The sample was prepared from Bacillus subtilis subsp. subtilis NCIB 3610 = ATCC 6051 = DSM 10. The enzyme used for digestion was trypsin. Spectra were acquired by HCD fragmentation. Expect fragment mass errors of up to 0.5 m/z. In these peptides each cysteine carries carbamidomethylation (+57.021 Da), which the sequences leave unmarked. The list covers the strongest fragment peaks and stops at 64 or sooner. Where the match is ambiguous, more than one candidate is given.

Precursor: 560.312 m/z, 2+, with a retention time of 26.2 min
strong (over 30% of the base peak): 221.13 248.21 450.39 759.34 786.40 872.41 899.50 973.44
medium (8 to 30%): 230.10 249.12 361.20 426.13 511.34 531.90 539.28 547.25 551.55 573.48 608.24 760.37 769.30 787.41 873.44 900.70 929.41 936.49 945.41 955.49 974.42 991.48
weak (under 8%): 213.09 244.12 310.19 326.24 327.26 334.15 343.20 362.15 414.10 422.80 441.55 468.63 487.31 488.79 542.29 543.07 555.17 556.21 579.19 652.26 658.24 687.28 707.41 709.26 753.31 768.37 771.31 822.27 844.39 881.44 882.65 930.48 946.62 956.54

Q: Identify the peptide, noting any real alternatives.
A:
1. GYLGRPDLTK: 0.99

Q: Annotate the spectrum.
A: 221.13 is b2 | 230.10 is y2-H2O | 248.21 is y2 | 334.15 is b3 | 343.20 is y3-H2O | 361.20 is y3 | 362.15 is y3 13C | 450.39 is y8^2 | 531.90 is y9^2 | 547.25 is b5 | 551.55 is precursor-H2O^2 | 573.48 is y5 | 759.34 is b7 | 760.37 is b7 13C | 768.37 is y7-H2O | 769.30 is y7-NH3 | 786.40 is y7 | 787.41 is y7 13C | 844.39 is a8 | 872.41 is b8 | 873.44 is b8 13C | 881.44 is y8-H2O | 899.50 is y8 | 900.70 is y8 13C | 955.49 is b9-H2O | 973.44 is b9 | 974.42 is b9 13C

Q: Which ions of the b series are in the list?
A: b2, b3, b5, b7, b8 and b9.

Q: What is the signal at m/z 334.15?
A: m/z 334.15, ion b3, the first 3 residues (GYL), charge 1+.

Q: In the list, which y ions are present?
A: y2, y3, y5, y7, y8 and y9.